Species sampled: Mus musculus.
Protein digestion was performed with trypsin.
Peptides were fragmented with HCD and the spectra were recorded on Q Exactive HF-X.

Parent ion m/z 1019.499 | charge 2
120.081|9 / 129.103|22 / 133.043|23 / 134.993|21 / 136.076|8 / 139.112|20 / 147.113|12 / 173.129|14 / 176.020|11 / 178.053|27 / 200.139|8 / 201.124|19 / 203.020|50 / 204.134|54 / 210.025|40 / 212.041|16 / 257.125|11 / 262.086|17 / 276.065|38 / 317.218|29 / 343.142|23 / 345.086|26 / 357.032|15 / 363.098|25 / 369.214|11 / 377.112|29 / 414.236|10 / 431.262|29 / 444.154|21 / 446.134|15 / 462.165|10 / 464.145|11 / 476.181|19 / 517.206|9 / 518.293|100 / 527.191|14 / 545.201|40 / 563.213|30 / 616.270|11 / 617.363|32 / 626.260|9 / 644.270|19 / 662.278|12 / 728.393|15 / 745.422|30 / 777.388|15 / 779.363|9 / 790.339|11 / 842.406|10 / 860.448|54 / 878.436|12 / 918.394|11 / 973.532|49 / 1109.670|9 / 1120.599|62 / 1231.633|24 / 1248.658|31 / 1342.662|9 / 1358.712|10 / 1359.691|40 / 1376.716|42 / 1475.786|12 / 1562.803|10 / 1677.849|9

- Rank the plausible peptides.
  1. VTC[+57.0215]DSVQQFLDQVSNLGK | 99%

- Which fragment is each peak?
  147.113,y1
204.134,y2
317.218,y3
431.262,y4
518.293,y5
617.363,y6
745.422,y7
860.448,y8
973.532,y9
1120.599,y10
1248.658,y11
1376.716,y12
1475.786,y13
1677.849,y15
201.124,b2
476.181,b4
563.213,b5
662.278,b6
790.339,b7
918.394,b8
129.103,y1-H2O
414.236,y4-NH3
728.393,y7-NH3
1231.633,y11-NH3
1358.712,y12-H2O
1359.691,y12-NH3
343.142,b3-H2O
545.201,b5-H2O
644.270,b6-H2O
173.129,a2
257.125,int QQ
262.086,int TC[+57.0215]
276.065,int C[+57.0215]D
345.086,int C[+57.0215]DS-H2O
363.098,int C[+57.0215]DS
377.112,int TC[+57.0215]D
462.165,int C[+57.0215]DSV
464.145,int TC[+57.0215]DS
120.081,immonium F
133.043,immonium C(cam)

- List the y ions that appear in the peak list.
  y1, y2, y3, y4, y5, y6, y7, y8, y9, y10, y11, y12, y13 and y15.

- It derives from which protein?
  Nephrocystin-3 (Nphp3, Q7TNH6), residues 399 to 416.

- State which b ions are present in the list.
  b2, b4, b5, b6, b7 and b8.

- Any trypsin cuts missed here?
  Count: 0.